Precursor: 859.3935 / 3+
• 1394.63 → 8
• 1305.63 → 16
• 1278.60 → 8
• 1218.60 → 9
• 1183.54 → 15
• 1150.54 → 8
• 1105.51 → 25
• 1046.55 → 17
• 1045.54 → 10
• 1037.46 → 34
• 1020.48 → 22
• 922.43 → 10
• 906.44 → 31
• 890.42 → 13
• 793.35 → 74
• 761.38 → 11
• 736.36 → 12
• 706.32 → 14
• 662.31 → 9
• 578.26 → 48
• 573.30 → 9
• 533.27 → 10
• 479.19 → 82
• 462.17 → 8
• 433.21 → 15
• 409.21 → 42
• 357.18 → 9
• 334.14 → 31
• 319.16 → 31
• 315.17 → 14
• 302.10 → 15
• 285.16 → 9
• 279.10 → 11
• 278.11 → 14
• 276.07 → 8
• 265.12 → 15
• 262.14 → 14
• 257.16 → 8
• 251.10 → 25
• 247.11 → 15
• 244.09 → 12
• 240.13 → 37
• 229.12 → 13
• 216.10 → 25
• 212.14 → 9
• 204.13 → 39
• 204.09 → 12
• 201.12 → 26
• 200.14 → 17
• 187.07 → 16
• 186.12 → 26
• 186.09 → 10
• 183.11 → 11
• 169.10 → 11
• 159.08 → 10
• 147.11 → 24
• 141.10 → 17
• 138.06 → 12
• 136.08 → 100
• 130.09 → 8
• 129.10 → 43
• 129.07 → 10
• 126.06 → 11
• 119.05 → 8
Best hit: AK(cam)TGGTYGEDLGADYNLSQVC(cam)DGK
Posterior probability: 0.60
Alternative assignments: (cam)-AKTGGTYGEDLGADYNLSQVC(cam)DGK, probability 0.20; something unlisted, probability 0.20
The fragments leave the site open.
Observed mass: 2575.159 Da
Identified fragments under the best match:
Y immonium: 136.08
y4+: 479.19
y7+: 793.35
y5+: 578.26
y1-H2O+: 129.10
y2+: 204.13
b2-NH3+: 240.13
b10+: 1037.46
y8+: 906.44
y3+: 319.16
int LS: 201.12
y2-H2O+: 186.12
int DY-CO: 251.10
int SQ: 216.10
y1+: 147.11
y9+: 1020.48
int GE: 187.07
int TY-H2O: 247.11
int TY: 265.12
int GED: 302.10
y10+: 1183.54
y6+: 706.32
int NLS: 315.17
int YN: 278.11
int DL: 229.12
b7+: 736.36
int GAD: 244.09
int DY: 279.10
int LS-H2O: 183.11
int GA: 129.07
int TG: 159.08
b9+: 922.43
b6+: 573.30
int DLGA: 357.18
b11+: 1150.54
b2+: 257.16
b13+: 1278.60
y4-NH3+: 462.17
int C(cam)D: 276.07
y1-NH3+: 130.09

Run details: This sample is of Mus musculus origin. The sample: strain: C57BL/6J; material: isolated lung alveolar type 2 cells; genotype: wild type (WT/CreERT). Peptides were produced with trypsin as the protease. For these measurements the instrument was Q Exactive HF and fragmentation was done by HCD.